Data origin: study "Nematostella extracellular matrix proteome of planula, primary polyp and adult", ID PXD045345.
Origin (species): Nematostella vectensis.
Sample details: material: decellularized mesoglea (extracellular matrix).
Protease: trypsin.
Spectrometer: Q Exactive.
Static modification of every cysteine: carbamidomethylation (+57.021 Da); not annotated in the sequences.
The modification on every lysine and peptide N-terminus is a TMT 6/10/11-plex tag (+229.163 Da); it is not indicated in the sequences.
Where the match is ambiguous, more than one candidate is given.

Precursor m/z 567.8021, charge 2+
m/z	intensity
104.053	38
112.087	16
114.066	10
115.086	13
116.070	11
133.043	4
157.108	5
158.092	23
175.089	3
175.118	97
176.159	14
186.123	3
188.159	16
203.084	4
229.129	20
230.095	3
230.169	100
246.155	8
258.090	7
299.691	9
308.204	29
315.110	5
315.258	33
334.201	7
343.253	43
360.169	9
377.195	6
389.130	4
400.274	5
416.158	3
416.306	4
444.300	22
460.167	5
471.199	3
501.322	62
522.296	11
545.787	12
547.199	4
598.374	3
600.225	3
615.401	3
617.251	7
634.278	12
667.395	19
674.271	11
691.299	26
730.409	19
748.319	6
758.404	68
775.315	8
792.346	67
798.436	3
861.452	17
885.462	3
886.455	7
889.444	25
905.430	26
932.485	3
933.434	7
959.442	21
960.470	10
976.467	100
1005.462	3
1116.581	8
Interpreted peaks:
ion	m/z
tag ion	230.169
y1	175.118
b5	758.404
y7	792.346
b3	501.322
b1	343.253
imm. M	104.053
a1	315.258
y6	691.299
b6	889.444
y1-NH3	158.092
b2	444.300
y2-NH3	229.129
a5	730.409
a6	861.452
imm. R-NH3	112.087
y5	634.278
y6-NH3	674.271
y3-NH3	360.169
y2	246.155
y7-NH3	775.315
int. PC	258.090
y5-NH3	617.251
y3	377.195
int. GPC	315.110
y1-H2O	157.108
int. PCMA	460.167
int. PCM	389.130
imm. C(cam)	133.043
a2	416.306
int. MA	203.084
int. TGPC	416.158
int. PC-CO	230.095
int. MA-CO	175.089
b4	598.374
Possible peptides:
1. LTGPCMAR (99%)
Formula: C44[13C]4H84N13[15N]O13S2; Matched intensity: 68%; Bonds covered: 7 of 7; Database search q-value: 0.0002; Order not fixed by the main ion series: none